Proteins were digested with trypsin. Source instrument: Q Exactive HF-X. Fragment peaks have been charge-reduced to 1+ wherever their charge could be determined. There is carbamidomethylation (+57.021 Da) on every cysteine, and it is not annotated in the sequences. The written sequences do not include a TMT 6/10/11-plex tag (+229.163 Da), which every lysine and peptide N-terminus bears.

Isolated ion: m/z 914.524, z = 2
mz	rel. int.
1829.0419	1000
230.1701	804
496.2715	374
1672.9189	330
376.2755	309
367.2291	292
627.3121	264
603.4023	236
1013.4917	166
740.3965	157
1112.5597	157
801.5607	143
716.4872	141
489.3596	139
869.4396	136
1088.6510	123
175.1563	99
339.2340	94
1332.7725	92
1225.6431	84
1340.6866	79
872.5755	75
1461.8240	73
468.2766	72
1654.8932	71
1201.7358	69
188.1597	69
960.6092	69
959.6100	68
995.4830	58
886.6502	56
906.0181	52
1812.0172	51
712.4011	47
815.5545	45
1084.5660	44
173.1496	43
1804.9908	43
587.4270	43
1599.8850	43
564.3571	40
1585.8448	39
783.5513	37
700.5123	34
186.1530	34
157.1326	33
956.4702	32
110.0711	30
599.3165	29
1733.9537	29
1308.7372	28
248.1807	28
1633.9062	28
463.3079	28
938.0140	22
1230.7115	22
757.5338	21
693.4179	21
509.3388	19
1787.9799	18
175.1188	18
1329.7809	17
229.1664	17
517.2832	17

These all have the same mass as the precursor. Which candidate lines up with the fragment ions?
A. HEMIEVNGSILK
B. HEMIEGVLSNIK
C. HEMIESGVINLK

C
Tally of matched b and y ions: 12 for A, 14 for B and 20 for C.

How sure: 99%
Ion assignments: 230.1701 cleaved tag | 496.2715 b2 | 376.2755 y1 | 367.2291 b1 | 627.3121 b3 | 603.4023 y3 | 1013.4917 b7 | 740.3965 b4 | 1112.5597 b8 | 716.4872 y4 | 489.3596 y2 | 869.4396 b5 | 1088.6510 y8 | 339.2340 a1 | 1332.7725 y10 | 1225.6431 b9 | 872.5755 y6 | 1461.8240 y11 | 468.2766 a2 | 1201.7358 y9 | 960.6092 y7 isotope | 959.6100 y7 | 995.4830 b7-H2O | 906.0181 prec-NH3++ | 712.4011 a4 | 815.5545 y5 | 1084.5660 a8 | 956.4702 b6 | 110.0711 immonium H | 599.3165 a3